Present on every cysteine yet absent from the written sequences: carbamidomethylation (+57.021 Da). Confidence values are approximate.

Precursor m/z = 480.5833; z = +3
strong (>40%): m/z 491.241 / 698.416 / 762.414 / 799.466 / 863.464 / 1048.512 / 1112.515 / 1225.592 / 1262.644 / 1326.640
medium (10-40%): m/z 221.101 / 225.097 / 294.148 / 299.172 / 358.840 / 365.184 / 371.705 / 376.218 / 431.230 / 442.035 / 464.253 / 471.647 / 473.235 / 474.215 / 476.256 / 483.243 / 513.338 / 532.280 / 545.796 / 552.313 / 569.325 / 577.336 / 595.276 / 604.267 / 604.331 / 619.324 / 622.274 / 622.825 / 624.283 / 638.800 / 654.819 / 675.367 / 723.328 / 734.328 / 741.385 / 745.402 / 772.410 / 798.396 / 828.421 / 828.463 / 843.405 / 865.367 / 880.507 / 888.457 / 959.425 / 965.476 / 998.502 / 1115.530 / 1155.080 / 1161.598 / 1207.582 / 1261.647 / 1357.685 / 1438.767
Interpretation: LTIM[+15.9949]HSHIN[+0.9840]GATK
Estimated probability: 98%
Mass error: +2.9 ppm; Intensity explained: 44%; Bond coverage: 9 of 12; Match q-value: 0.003; From protein: E3 ubiquitin/ISG15 ligase TRIM25 (Trim25, Q61510); Organism: Mus musculus; Observed mass: 1438.728 Da; Order not fixed by the main ion series: G10-K13
Fragment assignments:
376.218  y4
473.235  y5-H2O
474.215  y5-NH3
483.243  y9++
491.241  y5
604.331  y6
638.800  b12-NH3++
654.819  y12-H2O++
741.385  y7
772.410  b7-CH4SO
828.421  y8
965.476  y9
1048.512  y10-CH4SO
1112.515  y10
1161.598  y11-CH4SO
1207.582  y11-H2O
1225.592  y11
1262.644  y12-CH4SO
1326.640  y12

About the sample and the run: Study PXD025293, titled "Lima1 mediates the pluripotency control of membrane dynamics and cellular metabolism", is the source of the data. Biological source: Mus musculus. Sample conditions: treatment: proximity-dependent biotinylation of Lima1 interactors; extract: anti-biotin antibody enrichment of biotinylated peptides. Protease: trypsin. The instrument in this experiment was timsTOF Pro. Processing: isotope clusters collapsed and converted to charge 1; other peaks left as measured.